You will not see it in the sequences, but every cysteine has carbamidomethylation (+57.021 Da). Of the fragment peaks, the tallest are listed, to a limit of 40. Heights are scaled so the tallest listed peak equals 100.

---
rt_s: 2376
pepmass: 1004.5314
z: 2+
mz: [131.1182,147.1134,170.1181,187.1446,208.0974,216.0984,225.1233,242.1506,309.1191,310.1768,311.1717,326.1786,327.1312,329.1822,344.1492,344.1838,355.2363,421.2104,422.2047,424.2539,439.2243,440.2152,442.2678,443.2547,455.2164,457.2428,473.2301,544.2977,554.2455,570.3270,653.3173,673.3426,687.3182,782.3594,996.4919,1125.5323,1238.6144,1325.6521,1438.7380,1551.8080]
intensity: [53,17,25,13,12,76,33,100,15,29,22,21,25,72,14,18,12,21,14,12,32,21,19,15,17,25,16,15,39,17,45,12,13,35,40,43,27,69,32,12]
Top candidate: LQSQLLSIEK[hydroxyisobutyryl]EVDEYK
Estimated probability: 90%
Formula: C89H146N20O32
Precursor mass error: +3.5 ppm
Explained intensity: 78%
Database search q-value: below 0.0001
Observed mass: 2007.048 Da
Order not shown by the fragments: L1-Q2
Annotated peaks: 147.1134 y1, 310.1768 y2, 439.2243 y3, 554.2455 y4, 653.3173 y5, 782.3594 y6, 996.4919 y7, 1125.5323 y8, 1238.6144 y9, 1325.6521 y10, 1438.7380 y11, 1551.8080 y12, 242.1506 b2, 329.1822 b3, 457.2428 b4, 570.3270 b5, 421.2104 y3-H2O, 225.1233 b2-NH3, 311.1717 b3-H2O, 440.2152 b4-NH3, 216.0984 internal QS, 344.1492 internal EVD, 344.1838 internal EK[hydroxyisobutyryl], 355.2363 internal QLL, 442.2678 internal SQLL, 443.2547 internal K[hydroxyisobutyryl]EV, 544.2977 internal SIEK[hydroxyisobutyryl]

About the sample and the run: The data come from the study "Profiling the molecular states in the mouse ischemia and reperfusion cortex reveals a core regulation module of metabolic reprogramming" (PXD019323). Species sampled: Mus musculus. The sample was digested using trypsin. The instrument in this experiment was Q Exactive Plus; ions were fragmented by HCD.